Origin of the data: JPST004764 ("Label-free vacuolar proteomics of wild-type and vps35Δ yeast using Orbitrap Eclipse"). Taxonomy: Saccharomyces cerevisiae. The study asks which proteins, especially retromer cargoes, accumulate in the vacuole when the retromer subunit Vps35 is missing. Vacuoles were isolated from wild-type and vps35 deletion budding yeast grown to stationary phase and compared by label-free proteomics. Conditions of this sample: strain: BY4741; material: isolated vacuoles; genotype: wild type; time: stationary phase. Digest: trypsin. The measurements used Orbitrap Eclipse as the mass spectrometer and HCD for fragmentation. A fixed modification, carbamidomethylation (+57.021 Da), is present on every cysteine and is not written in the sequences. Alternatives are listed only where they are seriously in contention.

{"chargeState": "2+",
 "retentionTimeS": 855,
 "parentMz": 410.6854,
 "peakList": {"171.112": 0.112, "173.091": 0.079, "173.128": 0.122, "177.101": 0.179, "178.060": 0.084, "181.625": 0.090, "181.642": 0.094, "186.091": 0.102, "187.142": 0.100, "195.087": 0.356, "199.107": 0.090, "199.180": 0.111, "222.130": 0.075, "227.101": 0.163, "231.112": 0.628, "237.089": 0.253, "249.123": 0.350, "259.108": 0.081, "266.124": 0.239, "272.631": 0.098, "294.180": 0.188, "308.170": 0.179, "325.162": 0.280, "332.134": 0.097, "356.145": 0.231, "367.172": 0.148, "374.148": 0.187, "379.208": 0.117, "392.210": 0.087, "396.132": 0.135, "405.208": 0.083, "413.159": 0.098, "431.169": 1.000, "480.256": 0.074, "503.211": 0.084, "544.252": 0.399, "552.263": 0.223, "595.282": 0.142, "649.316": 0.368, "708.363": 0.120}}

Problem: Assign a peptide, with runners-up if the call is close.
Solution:
* EFIGHAM[+15.9949] (confidence 99%)

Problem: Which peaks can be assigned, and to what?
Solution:
ion	m/z
y4	431.169
y5	544.252
a2	249.123
y2	237.089
GHA internal	266.124
y3	374.148
IGH internal	308.170
y4-CH4SO	367.172
IGHA internal	379.208
y5(2+)	272.631
y4-H2O	413.159
b2-H2O	259.108
y2-CH4SO	173.091
y5-CH4SO	480.256